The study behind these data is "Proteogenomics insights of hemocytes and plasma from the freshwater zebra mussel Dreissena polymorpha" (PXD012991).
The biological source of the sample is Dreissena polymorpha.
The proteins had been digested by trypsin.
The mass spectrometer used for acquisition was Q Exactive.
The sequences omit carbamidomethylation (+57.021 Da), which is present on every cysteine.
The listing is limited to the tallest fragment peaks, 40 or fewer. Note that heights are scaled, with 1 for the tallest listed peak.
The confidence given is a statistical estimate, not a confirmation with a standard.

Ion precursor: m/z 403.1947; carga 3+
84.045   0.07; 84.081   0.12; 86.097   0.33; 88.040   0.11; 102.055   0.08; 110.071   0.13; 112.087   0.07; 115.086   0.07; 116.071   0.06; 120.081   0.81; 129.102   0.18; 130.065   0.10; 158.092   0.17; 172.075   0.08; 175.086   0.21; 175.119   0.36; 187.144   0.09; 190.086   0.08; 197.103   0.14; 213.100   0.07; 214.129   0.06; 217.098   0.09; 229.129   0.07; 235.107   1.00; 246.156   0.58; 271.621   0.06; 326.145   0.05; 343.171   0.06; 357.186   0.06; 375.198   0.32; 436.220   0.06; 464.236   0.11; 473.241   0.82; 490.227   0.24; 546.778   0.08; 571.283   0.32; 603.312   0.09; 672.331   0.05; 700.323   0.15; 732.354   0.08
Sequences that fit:
1. DFGRELDEAR (high, 99%)
PTMs: none
Formula: C50H78N16O19
Calculated monoisotopic mass: 1206.5629 Da
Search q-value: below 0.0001
From protein: Myosin motor domain-containing protein (DPMN_026642, A0A9D4RDQ0)
Protein positions: 1549-1558
Organism: Dreissena polymorpha
Neutral mass: 1206.562 Da
Peak assignments: a2 = 235.107, y8^2+ = 473.241, imm. F = 120.081, y2 = 246.156, y1 = 175.119, imm. L/I = 86.097, y3 = 375.198, y4 = 490.227, y1-NH3 = 158.092, a1 = 88.040, y8-H2O^2+ = 464.236, y5 = 603.312, y6 = 732.354, imm. E = 102.055, y9^2+ = 546.778, imm. R-NH3 = 112.087, imm. E-H2O = 84.045, y2-NH3 = 229.129, int(GR) = 214.129, y7-NH3^2+ = 436.220, y3-H2O = 357.186, int(GRE) = 343.171